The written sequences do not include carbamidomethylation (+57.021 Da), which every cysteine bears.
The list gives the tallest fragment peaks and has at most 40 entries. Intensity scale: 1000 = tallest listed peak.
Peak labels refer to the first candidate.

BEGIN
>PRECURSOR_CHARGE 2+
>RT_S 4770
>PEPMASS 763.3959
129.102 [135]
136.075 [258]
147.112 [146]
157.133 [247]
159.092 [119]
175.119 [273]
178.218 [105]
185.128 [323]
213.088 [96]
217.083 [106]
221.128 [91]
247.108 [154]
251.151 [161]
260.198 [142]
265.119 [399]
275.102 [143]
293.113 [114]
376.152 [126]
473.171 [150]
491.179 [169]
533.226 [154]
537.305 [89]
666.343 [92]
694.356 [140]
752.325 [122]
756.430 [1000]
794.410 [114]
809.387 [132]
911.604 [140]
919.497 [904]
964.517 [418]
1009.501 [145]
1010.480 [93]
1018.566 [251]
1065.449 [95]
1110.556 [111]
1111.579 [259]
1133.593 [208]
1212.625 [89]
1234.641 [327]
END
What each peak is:
y1+: 147.112
y2+: 260.198
y4+: 537.305
y5+: 666.343
y6+: 794.410
y8+: 964.517
y9+: 1111.579
y10+: 1212.625
b2+: 185.128
y1-H2O+: 129.102
a2+: 157.133
imm Y: 136.075
Candidate sequences:
#1 IAETFGLQENYIK (firm)
Modified residues: none
Formula: C70H108N16O22
Theoretical neutral mass: 1524.7824 Da
Precursor error: -3.4 ppm
Share of listed intensity explained: 28%
Backbone bonds with an ion: 9 of 12

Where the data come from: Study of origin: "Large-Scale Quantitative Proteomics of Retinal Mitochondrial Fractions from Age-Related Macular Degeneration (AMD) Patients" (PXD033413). The biological material was derived from Homo sapiens. Sample conditions: material: retinal pigment epithelium, organelle-enriched fraction; clinical group: no AMD (Minnesota Grading System stage 1). The protease here was trypsin. Data acquired on Orbitrap Fusion Lumos.